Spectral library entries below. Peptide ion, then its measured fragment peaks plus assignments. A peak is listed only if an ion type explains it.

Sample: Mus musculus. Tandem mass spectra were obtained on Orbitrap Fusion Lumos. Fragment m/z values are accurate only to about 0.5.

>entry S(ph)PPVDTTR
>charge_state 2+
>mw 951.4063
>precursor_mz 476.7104
158.02;21 [y1-17]
166.97;46 [b2-98]
175.02;28 [y1]
264.11;64 [b3-98]
377.06;41 [y3]
427.82;79 [prec-98^2]
492.23;32 [y4]
591.20;63 [y5]
592.24;29 [y5 iso1]
688.29;100 [y6]
//
Match confidence: 0.99